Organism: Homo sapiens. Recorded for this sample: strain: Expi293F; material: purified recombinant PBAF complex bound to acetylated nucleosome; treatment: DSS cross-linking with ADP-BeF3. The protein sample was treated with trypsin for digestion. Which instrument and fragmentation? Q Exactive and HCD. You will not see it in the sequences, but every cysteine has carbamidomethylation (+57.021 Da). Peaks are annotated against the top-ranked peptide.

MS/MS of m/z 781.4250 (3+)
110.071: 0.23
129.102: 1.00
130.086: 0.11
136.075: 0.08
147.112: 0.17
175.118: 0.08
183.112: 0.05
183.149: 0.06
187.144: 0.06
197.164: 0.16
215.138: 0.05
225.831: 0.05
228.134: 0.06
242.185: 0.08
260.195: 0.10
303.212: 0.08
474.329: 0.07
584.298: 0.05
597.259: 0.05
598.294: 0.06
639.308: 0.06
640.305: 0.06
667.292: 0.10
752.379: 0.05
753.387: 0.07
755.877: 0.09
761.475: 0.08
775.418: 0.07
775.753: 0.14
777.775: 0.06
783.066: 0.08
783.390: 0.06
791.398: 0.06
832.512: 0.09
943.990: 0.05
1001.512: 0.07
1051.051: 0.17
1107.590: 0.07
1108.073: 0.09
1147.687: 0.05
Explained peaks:
y1 147.112
y2 260.195
y3++ 187.144
y4 474.329
y7 761.475
y8 832.512
y11 1147.687
y19++ 1001.512
y20++ 1051.051
y21++ 1107.590
b2 242.185
b11++ 598.294
b14++ 755.877
b15++ 791.398
y1-H2O 129.102
y1-NH3 130.086
b12-NH3++ 640.305
precursor-H2O+++ 775.418
precursor-NH3+++ 775.753
internal TL 215.138
Imm-H 110.071
Imm-Y 136.075
Ranking:
1) KIVASSHDHGYTTLATSVTLLK 0.90
Share of listed intensity explained: 70%
Organism: Homo sapiens
Measured neutral mass: 2341.253 Da
Order not fixed by the main ion series: A4-Y11, T12-L14, T16-V18